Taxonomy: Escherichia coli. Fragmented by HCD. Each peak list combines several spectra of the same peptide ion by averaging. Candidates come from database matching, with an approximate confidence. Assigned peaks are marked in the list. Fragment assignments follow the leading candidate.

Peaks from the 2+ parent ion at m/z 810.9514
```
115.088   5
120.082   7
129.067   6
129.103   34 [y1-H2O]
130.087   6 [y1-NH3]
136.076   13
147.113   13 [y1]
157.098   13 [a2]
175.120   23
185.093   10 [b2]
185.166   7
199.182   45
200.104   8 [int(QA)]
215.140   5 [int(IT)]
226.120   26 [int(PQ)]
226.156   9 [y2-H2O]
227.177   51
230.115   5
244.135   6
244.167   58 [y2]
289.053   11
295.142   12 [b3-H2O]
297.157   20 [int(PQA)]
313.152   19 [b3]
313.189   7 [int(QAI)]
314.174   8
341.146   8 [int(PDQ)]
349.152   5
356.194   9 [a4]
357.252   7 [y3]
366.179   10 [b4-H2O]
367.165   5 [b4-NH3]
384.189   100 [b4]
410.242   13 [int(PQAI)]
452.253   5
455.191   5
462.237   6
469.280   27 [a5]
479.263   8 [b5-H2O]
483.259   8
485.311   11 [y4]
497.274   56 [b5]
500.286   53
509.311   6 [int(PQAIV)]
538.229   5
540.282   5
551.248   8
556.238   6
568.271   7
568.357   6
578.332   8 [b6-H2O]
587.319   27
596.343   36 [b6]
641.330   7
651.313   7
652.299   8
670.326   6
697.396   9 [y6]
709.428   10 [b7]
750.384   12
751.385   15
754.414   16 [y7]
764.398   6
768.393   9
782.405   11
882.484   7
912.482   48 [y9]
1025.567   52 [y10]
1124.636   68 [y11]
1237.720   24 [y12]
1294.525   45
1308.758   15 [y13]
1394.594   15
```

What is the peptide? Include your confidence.
SPQAIVITGGPDQIPK (prob. 99%)

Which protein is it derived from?
Vitamin B12-binding protein (btuF, P37028), residues 208 to 223.

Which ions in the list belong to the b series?
b2, b3, b4, b5, b6 and b7.

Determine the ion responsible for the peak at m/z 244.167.
Ion y2 is the peak at m/z 244.167: the last 2 residues (PK), charge 1+.

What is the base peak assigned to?
m/z 384.189 corresponds to b4, i.e. the first 4 residues (SPQA), charge 1+.